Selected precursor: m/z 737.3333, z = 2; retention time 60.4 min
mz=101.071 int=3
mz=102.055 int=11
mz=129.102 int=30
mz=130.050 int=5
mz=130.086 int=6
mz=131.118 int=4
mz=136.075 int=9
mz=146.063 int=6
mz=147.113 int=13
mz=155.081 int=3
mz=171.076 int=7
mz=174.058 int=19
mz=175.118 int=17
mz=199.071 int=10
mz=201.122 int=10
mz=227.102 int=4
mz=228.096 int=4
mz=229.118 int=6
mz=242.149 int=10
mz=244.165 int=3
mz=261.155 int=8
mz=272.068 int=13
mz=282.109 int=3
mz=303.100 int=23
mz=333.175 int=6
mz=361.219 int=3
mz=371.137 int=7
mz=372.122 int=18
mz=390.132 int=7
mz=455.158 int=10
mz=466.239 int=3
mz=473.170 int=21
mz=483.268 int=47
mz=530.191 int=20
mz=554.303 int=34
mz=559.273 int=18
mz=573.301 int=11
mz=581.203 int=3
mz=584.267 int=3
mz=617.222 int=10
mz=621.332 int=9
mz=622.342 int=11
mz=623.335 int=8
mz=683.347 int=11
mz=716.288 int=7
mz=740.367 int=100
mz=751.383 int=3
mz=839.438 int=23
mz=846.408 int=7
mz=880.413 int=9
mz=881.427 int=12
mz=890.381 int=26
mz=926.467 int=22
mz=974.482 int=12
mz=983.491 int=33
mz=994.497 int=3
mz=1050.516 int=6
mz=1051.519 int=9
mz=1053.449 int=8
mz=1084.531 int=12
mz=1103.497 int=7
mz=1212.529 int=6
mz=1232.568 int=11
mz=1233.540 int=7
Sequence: (ac)-MESTGSVGEAPGGPR
Reliability: very high
Modified residues: acetylation on the N-terminus
Calculated monoisotopic mass: 1472.6566 Da
Precursor error: -3.1 ppm
Backbone bonds with an ion: 11 of 14
Ions assigned:
y1	175.118
y5	483.268
y6	554.303
y7	683.347
y8	740.367
y9	839.438
y10	926.467
y11	983.491
y12	1084.531
b1	174.058
b2	303.100
b3	390.132
y5-NH3	466.239
y7-H2O²⁺	333.175
b3-H2O	372.122
b4-H2O	473.170
b5-H2O	530.191
b6-H2O	617.222
b7-H2O	716.288
a1	146.063
internal-PG	155.081
immonium E	102.055

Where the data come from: The sample comes from Homo sapiens. The sample was digested using trypsin. Ion dissociation was performed by HCD.